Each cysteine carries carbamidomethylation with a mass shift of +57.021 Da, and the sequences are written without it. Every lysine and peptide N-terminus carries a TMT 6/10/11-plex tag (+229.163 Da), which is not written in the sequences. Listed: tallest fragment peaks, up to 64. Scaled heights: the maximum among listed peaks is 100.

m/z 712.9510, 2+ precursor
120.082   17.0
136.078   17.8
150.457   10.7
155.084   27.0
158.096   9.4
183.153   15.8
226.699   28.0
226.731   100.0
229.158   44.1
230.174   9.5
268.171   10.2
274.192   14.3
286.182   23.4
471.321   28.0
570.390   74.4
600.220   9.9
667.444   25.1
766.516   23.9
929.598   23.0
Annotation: 229.158: y2 +PL, 286.182: y3 +G, 471.321: b3 +IAG, 570.390: b4 +V, 667.444: b5 +P, 766.516: b6 +V, 268.171: y3-H2O, 155.084: int. GP, 136.078: immonium Y, 230.174: intact tag
Ranked matches: {"IAGVPVYPIGPL": "confident, 99%"}
Precursor neutral mass: 1423.887 Da; Termini: one end was not made by the enzyme; Order not fixed by the main ion series: I1-G3, Y7-I9, P11-L12

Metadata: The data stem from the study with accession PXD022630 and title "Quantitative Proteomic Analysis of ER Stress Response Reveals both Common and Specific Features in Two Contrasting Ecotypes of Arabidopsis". Species of origin: Arabidopsis thaliana. Conditions of this sample: material: whole seedlings. Protease for the digest: trypsin. Data were collected with HCD fragmentation on Q Exactive.